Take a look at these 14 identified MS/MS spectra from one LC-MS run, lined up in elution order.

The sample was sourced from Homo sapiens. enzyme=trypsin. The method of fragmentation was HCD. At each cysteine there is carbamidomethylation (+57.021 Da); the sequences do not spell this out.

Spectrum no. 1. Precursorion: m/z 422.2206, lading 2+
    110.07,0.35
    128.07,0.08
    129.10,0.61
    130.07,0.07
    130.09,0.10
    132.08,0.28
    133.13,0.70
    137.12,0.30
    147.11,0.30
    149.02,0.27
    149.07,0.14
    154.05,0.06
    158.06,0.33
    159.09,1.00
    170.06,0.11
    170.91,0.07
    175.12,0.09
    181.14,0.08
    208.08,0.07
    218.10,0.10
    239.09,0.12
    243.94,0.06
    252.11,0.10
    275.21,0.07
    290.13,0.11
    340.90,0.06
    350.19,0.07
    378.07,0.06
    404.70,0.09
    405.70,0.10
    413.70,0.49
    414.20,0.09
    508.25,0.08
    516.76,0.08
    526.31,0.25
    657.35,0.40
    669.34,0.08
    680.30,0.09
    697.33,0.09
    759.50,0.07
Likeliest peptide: WMNHKK
Probability correct: 95%
Elemental formula: C38H58N12O8S
Bond coverage: 4 of 5
Peak identities:
- imm H, 110.07
- y1-H2O, 129.10
- y1-NH3, 130.09
- y1, 147.11
- imm W, 159.09
- int NH, 252.11
- y2, 275.21
- a2, 290.13
- p-NH3++, 413.70
- y4, 526.31
- y5, 657.35
- b5-NH3, 680.30
- b5, 697.33

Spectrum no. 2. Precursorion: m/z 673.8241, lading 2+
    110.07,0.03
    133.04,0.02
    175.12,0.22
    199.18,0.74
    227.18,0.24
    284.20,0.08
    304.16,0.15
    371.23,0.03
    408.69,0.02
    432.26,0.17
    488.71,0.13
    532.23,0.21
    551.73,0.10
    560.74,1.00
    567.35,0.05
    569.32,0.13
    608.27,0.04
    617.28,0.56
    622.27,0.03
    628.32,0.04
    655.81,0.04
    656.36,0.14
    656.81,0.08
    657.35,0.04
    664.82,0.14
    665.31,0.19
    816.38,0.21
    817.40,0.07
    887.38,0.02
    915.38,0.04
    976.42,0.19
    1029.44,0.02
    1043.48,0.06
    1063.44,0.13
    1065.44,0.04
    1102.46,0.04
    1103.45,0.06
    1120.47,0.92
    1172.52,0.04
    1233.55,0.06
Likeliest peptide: LLGSCCSHKER
Probability correct: 99%
Elemental formula: C53H91N19O18S2
Bond coverage: 10 of 10
From protein: HIRA-interacting protein 3 (HIRIP3, Q9BW71)
Peak identities:
- imm H, 110.07
- imm C(cam), 133.04
- y1, 175.12
- a2, 199.18
- b2, 227.18
- b3, 284.20
- y2, 304.16
- b4, 371.23
- y6++, 408.69
- y3, 432.26
- y7++, 488.71
- y8++, 532.23
- y9-H2O++, 551.73
- y9++, 560.74
- y4, 569.32
- y10-H2O++, 608.27
- y10++, 617.28
- y5, 656.36
- p-H2O++, 664.82
- p-NH3++, 665.31
- y6, 816.38
- b8, 915.38
- y7, 976.42
- b9, 1043.48
- y8, 1063.44
- y9-H2O, 1102.46
- y9-NH3, 1103.45
- y9, 1120.47
- b10, 1172.52
- y10, 1233.55

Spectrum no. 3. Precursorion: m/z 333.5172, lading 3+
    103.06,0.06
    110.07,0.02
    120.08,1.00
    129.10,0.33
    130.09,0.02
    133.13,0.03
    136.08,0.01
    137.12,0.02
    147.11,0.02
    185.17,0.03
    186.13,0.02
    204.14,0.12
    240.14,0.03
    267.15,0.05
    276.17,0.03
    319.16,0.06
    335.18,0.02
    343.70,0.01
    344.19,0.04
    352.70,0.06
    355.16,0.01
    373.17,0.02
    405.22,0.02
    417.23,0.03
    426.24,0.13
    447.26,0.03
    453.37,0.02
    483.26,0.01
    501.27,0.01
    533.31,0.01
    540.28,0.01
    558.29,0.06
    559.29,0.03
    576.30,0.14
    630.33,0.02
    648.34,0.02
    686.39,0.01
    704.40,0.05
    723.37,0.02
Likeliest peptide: FFKEKDGK
Probability correct: 99%
Elemental formula: C47H71N11O13
Bond coverage: 7 of 7
From protein: Golgi resident protein GCP60 (ACBD3, Q9H3P7)
Peak identities:
- imm F, 120.08
- y1-H2O, 129.10
- y1-NH3, 130.09
- y1, 147.11
- y2-H2O, 186.13
- y2, 204.14
- a2, 267.15
- int FK, 276.17
- y3, 319.16
- y6-H2O++, 343.70
- y6-NH3++, 344.19
- y6++, 352.70
- int EKD-H2O, 355.16
- int EKD, 373.17
- int FKE, 405.22
- y7-H2O++, 417.23
- y7++, 426.24
- y4, 447.26
- int KEKD, 501.27
- int FKEK, 533.31
- y5-H2O, 558.29
- y5, 576.30
- y6-H2O, 686.39
- y6, 704.40

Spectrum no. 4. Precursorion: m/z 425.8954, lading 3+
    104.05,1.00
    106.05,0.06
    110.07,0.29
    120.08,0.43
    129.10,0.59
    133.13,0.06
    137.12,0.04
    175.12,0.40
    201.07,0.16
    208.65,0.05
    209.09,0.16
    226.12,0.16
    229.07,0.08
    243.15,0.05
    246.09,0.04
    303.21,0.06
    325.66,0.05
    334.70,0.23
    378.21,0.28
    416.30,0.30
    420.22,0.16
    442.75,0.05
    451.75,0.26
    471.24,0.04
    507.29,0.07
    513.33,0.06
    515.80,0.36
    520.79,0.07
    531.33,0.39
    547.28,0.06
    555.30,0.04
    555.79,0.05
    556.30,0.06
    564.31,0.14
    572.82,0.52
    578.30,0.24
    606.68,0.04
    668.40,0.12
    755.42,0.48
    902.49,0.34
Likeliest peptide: MNKFSHDLKR
Probability correct: 99%
Elemental formula: C55H90N18O15S
Bond coverage: 9 of 9
From protein: DNA replication licensing factor MCM2 (MCM2, P49736)
Peak identities:
- imm M, 104.05
- imm H, 110.07
- imm F, 120.08
- y1, 175.12
- y3++, 208.65
- b2-NH3, 229.07
- int NK, 243.15
- b2, 246.09
- y2, 303.21
- y5++, 334.70
- y6++, 378.21
- y3, 416.30
- p-NH3+++, 420.22
- y7-H2O++, 442.75
- y7++, 451.75
- y8-NH3++, 507.29
- y8++, 515.80
- y4, 531.33
- y9-NH3++, 564.31
- y9++, 572.82
- y5, 668.40
- y6, 755.42
- y7, 902.49

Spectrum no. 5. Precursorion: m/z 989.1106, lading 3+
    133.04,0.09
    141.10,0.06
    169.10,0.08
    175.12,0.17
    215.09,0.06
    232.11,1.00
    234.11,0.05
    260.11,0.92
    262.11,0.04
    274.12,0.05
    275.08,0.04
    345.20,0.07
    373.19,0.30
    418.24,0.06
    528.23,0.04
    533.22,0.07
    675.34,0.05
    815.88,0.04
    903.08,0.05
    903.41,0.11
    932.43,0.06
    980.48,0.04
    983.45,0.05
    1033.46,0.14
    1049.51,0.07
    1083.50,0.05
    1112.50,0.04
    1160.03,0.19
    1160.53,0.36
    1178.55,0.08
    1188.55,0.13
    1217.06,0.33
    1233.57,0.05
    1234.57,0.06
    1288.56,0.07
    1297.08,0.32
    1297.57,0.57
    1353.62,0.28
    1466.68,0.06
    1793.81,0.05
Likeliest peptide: CVICGGPGVSDAYYCKECTIQEKDR
Probability correct: 99%
Elemental formula: C122H193N35O43S4
Bond coverage: 13 of 24
From protein: PHD finger-like domain-containing protein 5A (PHF5A, Q7RTV0)
Peak identities:
- a1, 133.04
- y1, 175.12
- a2, 232.11
- b2, 260.11
- int IC, 274.12
- int CGG, 275.08
- a3, 345.20
- b3, 373.19
- y3, 418.24
- b4, 533.22
- y5, 675.34
- y14++, 932.43
- y16++, 1033.46
- y8, 1049.51
- y19++, 1160.03
- y19++ isotope, 1160.53
- y9, 1178.55
- y20++, 1188.55
- y21++, 1217.06
- y22-NH3++, 1288.56
- y22++, 1297.08
- y22++ isotope, 1297.57
- y23++, 1353.62
- y11, 1466.68

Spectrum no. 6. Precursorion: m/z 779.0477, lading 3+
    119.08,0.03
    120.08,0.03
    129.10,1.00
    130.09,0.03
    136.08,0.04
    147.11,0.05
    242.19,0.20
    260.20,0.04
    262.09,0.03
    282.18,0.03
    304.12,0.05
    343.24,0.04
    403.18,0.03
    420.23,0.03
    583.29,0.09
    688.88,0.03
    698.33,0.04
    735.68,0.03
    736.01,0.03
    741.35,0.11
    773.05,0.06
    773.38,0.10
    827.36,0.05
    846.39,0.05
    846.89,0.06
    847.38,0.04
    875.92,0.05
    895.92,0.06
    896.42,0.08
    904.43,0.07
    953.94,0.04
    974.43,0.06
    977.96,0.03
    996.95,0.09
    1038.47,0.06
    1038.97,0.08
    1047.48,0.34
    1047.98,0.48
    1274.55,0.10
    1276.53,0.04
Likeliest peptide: IKTSDVTSTKGNEFEDYCLK
Probability correct: 99%
Elemental formula: C100H159N25O37S
Bond coverage: 13 of 19
From protein: Probable ATP-dependent RNA helicase DDX6 (DDX6, P26196)
Peak identities:
- imm F, 120.08
- y1-H2O, 129.10
- y1-NH3, 130.09
- imm Y, 136.08
- y1, 147.11
- b2, 242.19
- y2, 260.20
- int TSD, 304.12
- b3, 343.24
- int TSDV, 403.18
- y3, 420.23
- y4, 583.29
- y5, 698.33
- y19+++, 741.35
- p-H2O+++, 773.05
- p-NH3+++, 773.38
- y6, 827.36
- y14++, 846.39
- y14++ isotope, 846.89
- y15++, 895.92
- y15++ isotope, 896.42
- y7, 974.43
- y17++, 996.95
- b18++, 1038.47
- y18-NH3++, 1038.97
- y18++, 1047.48
- y18++ isotope, 1047.98
- y10, 1274.55

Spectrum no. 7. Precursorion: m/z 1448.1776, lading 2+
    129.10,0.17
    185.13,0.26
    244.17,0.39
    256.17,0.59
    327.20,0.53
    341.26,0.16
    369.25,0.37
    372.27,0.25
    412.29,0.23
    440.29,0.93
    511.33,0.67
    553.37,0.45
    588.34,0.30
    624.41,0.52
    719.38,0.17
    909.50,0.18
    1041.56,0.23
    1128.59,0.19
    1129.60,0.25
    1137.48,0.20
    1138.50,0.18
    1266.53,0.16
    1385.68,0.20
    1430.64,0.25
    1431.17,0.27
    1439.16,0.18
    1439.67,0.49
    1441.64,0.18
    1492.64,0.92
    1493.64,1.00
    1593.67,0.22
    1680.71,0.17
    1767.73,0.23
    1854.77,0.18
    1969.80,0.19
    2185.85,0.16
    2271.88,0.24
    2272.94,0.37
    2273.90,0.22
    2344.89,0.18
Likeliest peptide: LAALALASSENSSSTPEECEEMSEKPK
Probability correct: 99%
Elemental formula: C118H195N31O49S2
Bond coverage: 17 of 26
From protein: Nucleolar protein 56 (NOP56, O00567)
Peak identities:
- y1-H2O, 129.10
- b2, 185.13
- y2, 244.17
- b3, 256.17
- int AALA, 327.20
- a4, 341.26
- b4, 369.25
- y3, 372.27
- a5, 412.29
- b5, 440.29
- b6, 553.37
- y5, 588.34
- b7, 624.41
- y6, 719.38
- b10-H2O, 909.50
- b11, 1041.56
- b12, 1128.59
- y9, 1137.48
- y10, 1266.53
- b15-H2O, 1385.68
- p-H2O++, 1439.16
- p-NH3++, 1439.67
- y12, 1492.64
- y12 isotope, 1493.64
- y13, 1593.67
- y14, 1680.71
- y15, 1767.73
- y16, 1854.77

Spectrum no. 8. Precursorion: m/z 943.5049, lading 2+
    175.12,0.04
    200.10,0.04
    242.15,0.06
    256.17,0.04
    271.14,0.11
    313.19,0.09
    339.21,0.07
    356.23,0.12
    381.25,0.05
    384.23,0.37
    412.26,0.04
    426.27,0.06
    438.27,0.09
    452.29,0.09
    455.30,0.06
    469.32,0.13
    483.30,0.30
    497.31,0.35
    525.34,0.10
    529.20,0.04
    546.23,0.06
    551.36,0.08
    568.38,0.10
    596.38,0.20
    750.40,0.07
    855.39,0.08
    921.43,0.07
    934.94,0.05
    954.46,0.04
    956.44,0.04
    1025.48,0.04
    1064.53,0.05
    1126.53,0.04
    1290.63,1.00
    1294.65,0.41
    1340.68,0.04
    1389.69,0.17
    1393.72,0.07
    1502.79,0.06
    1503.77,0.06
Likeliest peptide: LGAAALVPEAQDSQVTSTK
Probability correct: 90%
Elemental formula: C80H136N22O30
Bond coverage: 7 of 18
From protein: Uncharacterized protein C19orf47 (C19orf47, Q8N9M1)
Peak identities:
- int AQ, 200.10
- b3, 242.15
- int AAL, 256.17
- int GAAA, 271.14
- b4, 313.19
- a5, 356.23
- int ALVP, 381.25
- b5, 384.23
- a6, 469.32
- b6, 497.31
- a7, 568.38
- b7, 596.38
- y7, 750.40
- y10, 1064.53
- y12, 1290.63
- y13, 1389.69
- y14, 1502.79

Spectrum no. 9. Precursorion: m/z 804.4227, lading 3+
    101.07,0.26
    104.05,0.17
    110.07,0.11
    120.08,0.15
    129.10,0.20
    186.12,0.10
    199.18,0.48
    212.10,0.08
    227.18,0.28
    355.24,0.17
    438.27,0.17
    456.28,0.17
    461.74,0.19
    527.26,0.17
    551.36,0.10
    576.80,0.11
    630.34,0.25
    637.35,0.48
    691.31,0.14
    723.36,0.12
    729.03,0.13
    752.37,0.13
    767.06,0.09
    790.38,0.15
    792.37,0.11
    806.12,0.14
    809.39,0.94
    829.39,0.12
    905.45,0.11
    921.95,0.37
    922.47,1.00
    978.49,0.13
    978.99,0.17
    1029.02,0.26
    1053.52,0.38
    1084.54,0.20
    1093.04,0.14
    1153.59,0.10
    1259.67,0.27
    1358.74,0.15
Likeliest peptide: LLQTIGKGEFGDVMLGDYRGNK
Probability correct: 99%
Elemental formula: C106H171N29O33S
Bond coverage: 11 of 21
From protein: Tyrosine-protein kinase CSK (CSK, P41240)
Peak identities:
- imm Q, 101.07
- imm M, 104.05
- imm F, 120.08
- y1-H2O, 129.10
- int GK, 186.12
- a2, 199.18
- b2, 227.18
- b3, 355.24
- b4-H2O, 438.27
- b4, 456.28
- y8++, 461.74
- y9++, 527.26
- b5-H2O, 551.36
- y10++, 576.80
- b12++, 630.34
- y5, 637.35
- y20+++, 729.03
- y6, 752.37
- y7-NH3, 792.37
- y7, 809.39
- y15++, 829.39
- y8-NH3, 905.45
- y17++, 921.95
- y8, 922.47
- y18++, 978.49
- y18++ isotope, 978.99
- y19++, 1029.02
- y9, 1053.52
- y20-NH3++, 1084.54
- y20++, 1093.04
- b12, 1259.67
- b13, 1358.74

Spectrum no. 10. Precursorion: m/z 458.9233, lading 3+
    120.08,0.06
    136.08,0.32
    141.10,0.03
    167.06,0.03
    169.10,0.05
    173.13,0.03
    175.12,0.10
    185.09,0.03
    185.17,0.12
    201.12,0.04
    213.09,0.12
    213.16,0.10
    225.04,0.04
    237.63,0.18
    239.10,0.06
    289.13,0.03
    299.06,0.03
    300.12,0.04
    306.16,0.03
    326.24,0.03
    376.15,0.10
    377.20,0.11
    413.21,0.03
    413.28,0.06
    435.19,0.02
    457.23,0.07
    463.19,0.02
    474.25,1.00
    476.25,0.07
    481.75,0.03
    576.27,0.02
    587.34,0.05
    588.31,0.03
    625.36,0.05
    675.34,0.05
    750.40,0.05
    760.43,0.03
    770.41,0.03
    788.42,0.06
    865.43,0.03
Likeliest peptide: VLLSPDYLPAMR
Probability correct: 99%
Elemental formula: C63H103N15O17S
Bond coverage: 10 of 11
From protein: E3 ubiquitin-protein ligase HUWE1 (HUWE1, Q7Z6Z7)
Peak identities:
- imm Y, 136.08
- int PA-CO, 141.10
- int PA, 169.10
- int LS-CO, 173.13
- y1, 175.12
- int SP, 185.09
- a2, 185.17
- int LS, 201.12
- int PD, 213.09
- b2, 213.16
- y4++, 237.63
- y2-NH3, 289.13
- y2, 306.16
- b3, 326.24
- int PDY, 376.15
- y3, 377.20
- int LSPD, 413.21
- b4, 413.28
- y4-NH3, 457.23
- int SPDY, 463.19
- y4, 474.25
- y8++, 481.75
- y5, 587.34
- b6, 625.36
- y6, 750.40
- b7-H2O, 770.41
- b7, 788.42
- y7, 865.43

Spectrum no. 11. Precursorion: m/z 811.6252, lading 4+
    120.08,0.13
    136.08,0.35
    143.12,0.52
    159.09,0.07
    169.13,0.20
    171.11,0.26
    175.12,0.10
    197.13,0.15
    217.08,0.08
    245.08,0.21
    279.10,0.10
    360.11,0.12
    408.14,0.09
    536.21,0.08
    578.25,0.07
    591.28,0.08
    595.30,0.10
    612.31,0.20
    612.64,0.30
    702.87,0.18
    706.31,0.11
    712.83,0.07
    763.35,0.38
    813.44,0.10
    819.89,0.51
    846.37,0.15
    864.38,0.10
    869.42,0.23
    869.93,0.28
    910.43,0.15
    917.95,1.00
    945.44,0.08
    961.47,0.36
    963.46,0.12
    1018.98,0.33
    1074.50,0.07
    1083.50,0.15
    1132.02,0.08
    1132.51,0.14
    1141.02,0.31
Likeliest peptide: AVYDEQGTVDEDSPVLTQDRDWEAYWR
Probability correct: 99%
Elemental formula: C142H203N37O51
Bond coverage: 17 of 26
From protein: DnaJ homolog subfamily C member 9 (DNAJC9, Q8WXX5)
Peak identities:
- imm Y, 136.08
- a2, 143.12
- imm W, 159.09
- int PV-CO, 169.13
- b2, 171.11
- y1, 175.12
- int PV, 197.13
- int DE-CO, 217.08
- int DE, 245.08
- int YD, 279.10
- int DED, 360.11
- int YDE, 408.14
- int YDEQ, 536.21
- b5, 578.25
- y8++, 591.28
- y4, 595.30
- y14+++, 612.31
- y14+++ isotope, 612.64
- b6, 706.31
- y10++, 712.83
- y11++, 763.35
- y12++, 819.89
- b8-H2O, 846.37
- b8, 864.38
- y13++, 869.42
- y13++ isotope, 869.93
- y6, 910.43
- y14++, 917.95
- b9-H2O, 945.44
- y15++, 961.47
- b9, 963.46
- y16++, 1018.98
- y17-H2O++, 1074.50
- y17++, 1083.50
- y18-H2O++, 1132.02
- y18-NH3++, 1132.51
- y18++, 1141.02

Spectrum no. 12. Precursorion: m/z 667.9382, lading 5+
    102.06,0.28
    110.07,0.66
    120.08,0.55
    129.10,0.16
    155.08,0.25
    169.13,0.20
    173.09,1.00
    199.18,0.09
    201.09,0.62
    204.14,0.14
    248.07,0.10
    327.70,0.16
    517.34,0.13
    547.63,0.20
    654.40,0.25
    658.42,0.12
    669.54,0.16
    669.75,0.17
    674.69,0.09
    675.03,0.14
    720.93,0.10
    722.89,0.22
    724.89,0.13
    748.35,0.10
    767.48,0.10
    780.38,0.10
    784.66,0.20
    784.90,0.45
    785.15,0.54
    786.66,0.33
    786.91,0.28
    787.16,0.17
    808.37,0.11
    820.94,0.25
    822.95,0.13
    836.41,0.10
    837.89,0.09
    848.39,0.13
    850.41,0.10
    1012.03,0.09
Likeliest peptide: AESDEEKQHFIPFHPVTAENDFLHSLLGK
Probability correct: 90%
Elemental formula: C151H223N39O47
Bond coverage: 7 of 28
From protein: Dedicator of cytokinesis protein 2 (DOCK2, Q92608)
Peak identities:
- imm E, 102.06
- imm H, 110.07
- imm F, 120.08
- y1-H2O, 129.10
- a2, 173.09
- b2, 201.09
- y2, 204.14
- y6++, 327.70
- y5, 517.34
- y15+++, 547.63
- y6, 654.40
- y18+++, 674.69
- y18+++ isotope, 675.03
- y7, 767.48
- y15++, 820.94
- b14++, 848.39

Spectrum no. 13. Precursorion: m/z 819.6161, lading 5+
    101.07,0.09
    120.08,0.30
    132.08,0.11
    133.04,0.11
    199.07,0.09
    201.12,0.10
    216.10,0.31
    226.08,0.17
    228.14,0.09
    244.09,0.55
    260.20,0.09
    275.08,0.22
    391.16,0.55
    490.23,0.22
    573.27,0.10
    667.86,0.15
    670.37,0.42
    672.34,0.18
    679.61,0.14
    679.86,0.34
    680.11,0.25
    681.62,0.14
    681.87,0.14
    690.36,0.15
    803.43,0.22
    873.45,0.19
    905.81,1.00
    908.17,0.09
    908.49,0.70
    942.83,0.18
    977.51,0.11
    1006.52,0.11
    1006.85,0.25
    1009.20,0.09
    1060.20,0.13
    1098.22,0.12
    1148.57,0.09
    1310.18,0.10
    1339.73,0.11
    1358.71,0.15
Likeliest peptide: NEFVSLINCSSQPPLISHGIGKDVESCHDMAALNILK
Probability correct: 90%
Elemental formula: C176H285N49O57S3
Bond coverage: 10 of 36
From protein: Double-stranded RNA-binding protein Staufen homolog 1 (STAU1, O95793)
Peak identities:
- imm Q, 101.07
- imm F, 120.08
- imm C(cam), 133.04
- int SL, 201.12
- a2, 216.10
- b2-H2O, 226.08
- int IN, 228.14
- b2, 244.09
- y2, 260.20
- int NC, 275.08
- b3, 391.16
- b4, 490.23
- b6-H2O, 672.34
- b6, 690.36
- b7, 803.43
- y24+++, 873.45
- y25+++, 905.81
- y27+++, 977.51
- y28+++, 1006.52
- y28+++ isotope, 1006.85

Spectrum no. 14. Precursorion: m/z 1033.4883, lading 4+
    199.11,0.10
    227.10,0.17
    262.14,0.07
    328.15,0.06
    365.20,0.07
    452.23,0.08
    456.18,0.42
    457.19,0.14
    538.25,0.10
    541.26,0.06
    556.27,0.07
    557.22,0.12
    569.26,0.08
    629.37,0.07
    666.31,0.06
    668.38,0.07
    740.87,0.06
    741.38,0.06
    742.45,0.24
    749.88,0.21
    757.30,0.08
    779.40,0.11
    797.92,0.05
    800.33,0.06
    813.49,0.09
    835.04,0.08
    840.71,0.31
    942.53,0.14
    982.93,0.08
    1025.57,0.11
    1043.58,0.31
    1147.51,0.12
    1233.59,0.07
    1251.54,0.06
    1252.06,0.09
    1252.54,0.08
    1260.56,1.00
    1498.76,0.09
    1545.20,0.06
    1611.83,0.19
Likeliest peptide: SKLTQAIAETPENDIPETEVEDDEGWMSHVLQFEDK
Probability correct: 90%
Elemental formula: C178H272N44O67S
Bond coverage: 14 of 35
From protein: Spliceosome-associated protein CWC27 homolog (CWC27, Q6UX04)
Peak identities:
- b2-NH3, 199.11
- int PE, 227.10
- y2, 262.14
- int ETP, 328.15
- int PEND, 456.18
- y4, 538.25
- int PETEV, 556.27
- int PENDI, 569.26
- b6, 629.37
- y5, 666.31
- b14-H2O++, 740.87
- b14-NH3++, 741.38
- b7, 742.45
- b14++, 749.88
- y6, 779.40
- b15-NH3++, 797.92
- b8, 813.49
- y21+++, 840.71
- b9, 942.53
- y16++, 982.93
- b10-H2O, 1025.57
- b10, 1043.58
- y19++, 1147.51
- y10, 1233.59
- y21-H2O++, 1251.54
- y21-NH3++, 1252.06
- y21++, 1260.56
- b14, 1498.76
- b15, 1611.83